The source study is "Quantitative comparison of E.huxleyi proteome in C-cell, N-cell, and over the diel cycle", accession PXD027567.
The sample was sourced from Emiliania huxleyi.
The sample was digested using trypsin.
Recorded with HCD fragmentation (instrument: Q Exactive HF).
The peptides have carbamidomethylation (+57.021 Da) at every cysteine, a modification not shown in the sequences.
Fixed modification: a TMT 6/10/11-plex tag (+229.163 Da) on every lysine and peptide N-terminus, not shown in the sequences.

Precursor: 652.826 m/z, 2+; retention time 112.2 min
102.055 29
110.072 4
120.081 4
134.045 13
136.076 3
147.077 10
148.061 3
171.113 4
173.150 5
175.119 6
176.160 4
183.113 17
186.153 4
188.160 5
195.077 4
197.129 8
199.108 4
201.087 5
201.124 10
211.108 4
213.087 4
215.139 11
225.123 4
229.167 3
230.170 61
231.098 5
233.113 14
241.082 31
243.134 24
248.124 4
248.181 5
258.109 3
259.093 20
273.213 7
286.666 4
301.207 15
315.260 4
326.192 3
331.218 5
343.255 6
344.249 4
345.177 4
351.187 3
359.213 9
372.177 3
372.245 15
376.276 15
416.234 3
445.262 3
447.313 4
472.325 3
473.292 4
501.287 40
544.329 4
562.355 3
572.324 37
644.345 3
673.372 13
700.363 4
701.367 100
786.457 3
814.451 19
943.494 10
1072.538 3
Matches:
  AAEAELEEVD (99%)
Mods: only the fixed ones | Elemental formula: C52[13C]4H90N11[15N]O23 | Theoretical neutral mass: 1303.6346 Da | Share of listed intensity explained: 72% | Bonds covered: 9 of 9 | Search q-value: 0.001 | Stretches of unproven order: none
Ion assignments: 134.045 is y1, 233.113 is y2, 301.207 is b1, 372.245 is b2, 501.287 is b3, 572.324 is b4, 701.367 is b5, 814.451 is b6, 943.494 is b7, 1072.538 is b8, 273.213 is a1, 344.249 is a2, 473.292 is a3, 544.329 is a4, 673.372 is a5, 786.457 is a6, 201.087 is internal-AE, 215.139 is internal-EL-CO, 225.123 is internal-EL-H2O, 231.098 is internal-EE-CO, 241.082 is internal-EE-H2O, 243.134 is internal-EL, 259.093 is internal-EE, 372.177 is internal-ELE, 102.055 is Imm-E, 230.170 is whole tag